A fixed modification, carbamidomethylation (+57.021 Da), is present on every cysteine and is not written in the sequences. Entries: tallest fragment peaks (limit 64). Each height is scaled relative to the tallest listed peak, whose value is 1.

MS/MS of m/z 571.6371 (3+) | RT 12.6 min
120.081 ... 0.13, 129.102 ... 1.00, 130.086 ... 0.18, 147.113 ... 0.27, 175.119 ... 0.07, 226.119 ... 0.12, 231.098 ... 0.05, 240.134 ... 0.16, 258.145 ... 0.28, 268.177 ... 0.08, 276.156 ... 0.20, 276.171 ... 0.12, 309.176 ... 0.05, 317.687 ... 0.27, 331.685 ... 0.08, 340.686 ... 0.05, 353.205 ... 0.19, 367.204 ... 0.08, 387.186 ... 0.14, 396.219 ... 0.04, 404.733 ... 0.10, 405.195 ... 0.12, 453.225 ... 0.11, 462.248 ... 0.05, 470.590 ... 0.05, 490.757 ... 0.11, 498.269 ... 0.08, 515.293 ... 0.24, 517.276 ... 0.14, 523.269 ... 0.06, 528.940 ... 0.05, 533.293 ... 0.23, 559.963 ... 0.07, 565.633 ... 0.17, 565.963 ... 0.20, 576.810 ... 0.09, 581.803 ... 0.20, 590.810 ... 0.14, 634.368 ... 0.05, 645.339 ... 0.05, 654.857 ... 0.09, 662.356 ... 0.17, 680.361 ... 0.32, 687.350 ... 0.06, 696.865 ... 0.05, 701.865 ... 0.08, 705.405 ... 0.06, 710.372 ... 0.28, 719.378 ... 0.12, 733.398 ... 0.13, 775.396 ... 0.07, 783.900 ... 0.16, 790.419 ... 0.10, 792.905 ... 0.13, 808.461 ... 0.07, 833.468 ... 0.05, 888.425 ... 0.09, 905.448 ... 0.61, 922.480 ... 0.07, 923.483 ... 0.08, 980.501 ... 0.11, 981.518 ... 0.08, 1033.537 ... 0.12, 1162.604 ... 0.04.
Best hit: KRTEFAGDKFKEEK 0.99
PTMs: none; Calculated monoisotopic mass: 1711.8893 Da; Explained intensity: 83%; Cleavages seen: 11 of 13; Protein: Mitochondrial import inner membrane translocase subunit TIM44 (TIMM44, O43615); Location: 209-222; Taxon: Homo sapiens; Observed mass: 1711.889 Da; Residues whose order the peaks leave open: R2-E4
Identified fragments: 120.081 imm F, 129.102 y1-H2O, 130.086 y1-NH3, 147.113 y1, 231.098 TE internal, 258.145 y2-H2O, 268.177 b2-NH3, 276.156 y2, 276.171 KF internal, 331.685 b5²⁺, 340.686 y5²⁺, 367.204 b6²⁺, 387.186 y3-H2O, 396.219 y6-NH3²⁺, 404.733 y6²⁺, 405.195 y3, 453.225 b8²⁺, 462.248 y7²⁺, 490.757 y8²⁺, 498.269 b4-NH3, 515.293 b4, 517.276 b9²⁺, 528.940 y13³⁺, 533.293 y4, 565.633 parent-H2O³⁺, 565.963 parent-NH3³⁺, 581.803 b10-H2O²⁺, 590.810 b10²⁺, 634.368 a5, 645.339 b5-NH3, 654.857 b11²⁺, 662.356 b5, 680.361 y5, 705.405 a6, 710.372 b12-H2O²⁺, 719.378 b12²⁺, 733.398 b6, 783.900 b13²⁺, 790.419 b7, 792.905 y13²⁺, 808.461 y6, 888.425 b8-NH3, 905.448 b8, 923.483 y7, 980.501 y8, 1033.537 b9, 1162.604 b10-H2O

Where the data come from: The origin of the sample is Homo sapiens. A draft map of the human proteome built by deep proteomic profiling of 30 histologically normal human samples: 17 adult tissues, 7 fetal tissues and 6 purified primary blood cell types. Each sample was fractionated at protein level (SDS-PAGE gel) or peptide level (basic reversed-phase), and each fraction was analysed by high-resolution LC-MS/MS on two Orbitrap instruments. Digestion was done with trypsin. Acquired with HCD fragmentation.